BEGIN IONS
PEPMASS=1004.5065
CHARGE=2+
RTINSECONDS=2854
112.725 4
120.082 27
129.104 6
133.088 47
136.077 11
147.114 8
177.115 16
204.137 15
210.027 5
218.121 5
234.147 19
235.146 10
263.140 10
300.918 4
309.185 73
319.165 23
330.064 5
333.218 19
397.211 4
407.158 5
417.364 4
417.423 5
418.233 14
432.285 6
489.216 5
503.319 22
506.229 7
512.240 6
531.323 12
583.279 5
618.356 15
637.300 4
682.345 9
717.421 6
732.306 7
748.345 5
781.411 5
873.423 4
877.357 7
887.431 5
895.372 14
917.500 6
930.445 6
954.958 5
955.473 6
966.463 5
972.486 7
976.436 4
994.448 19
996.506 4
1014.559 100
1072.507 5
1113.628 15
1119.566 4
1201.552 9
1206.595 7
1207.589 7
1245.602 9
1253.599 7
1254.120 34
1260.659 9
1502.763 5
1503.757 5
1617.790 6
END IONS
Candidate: VYGADGGQM(ox)VPEAVDAVVSK
Certainty: 99%
Alternative assignments: -
Elemental formula: C86H138N22O31S
Calculated mass: 2006.9619 Da
Matched intensity: 48%
Backbone bonds with an ion: 15 of 19
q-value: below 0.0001
Neutral mass: 2006.998 Da
Peak identities: 129.104 = y1-H2O, 136.077 = imm Y, 147.114 = y1, 234.147 = y2, 235.146 = a2, 263.140 = b2, 333.218 = y3, 397.211 = VPEA internal, 407.158 = YGAD internal, 432.285 = y4, 503.319 = y5, 506.229 = b5, 512.240 = PEAVD internal, 583.279 = PEAVDA internal, 618.356 = y6, 717.421 = y7, 748.345 = b8, 873.423 = y18^2, 877.357 = b9-H2O, 895.372 = b9, 917.500 = y9, 930.445 = b10-CH4SO, 954.958 = y19^2, 976.436 = b10-H2O, 994.448 = b10, 1014.559 = y10, 1113.628 = y11, 1260.659 = y12, 1502.763 = y15, 1503.757 = y15 isotope, 1617.790 = y16

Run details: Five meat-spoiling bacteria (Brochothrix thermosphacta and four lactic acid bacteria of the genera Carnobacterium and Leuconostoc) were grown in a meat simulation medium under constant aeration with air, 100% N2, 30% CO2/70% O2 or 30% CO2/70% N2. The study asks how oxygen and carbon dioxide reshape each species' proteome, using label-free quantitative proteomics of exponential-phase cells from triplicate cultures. The sample: material: bacterial cells; medium: meat simulation medium; time: exponential growth phase. Peptides were produced with trypsin as the protease. Spectra from Q Exactive HF-X, fragmentation method HCD.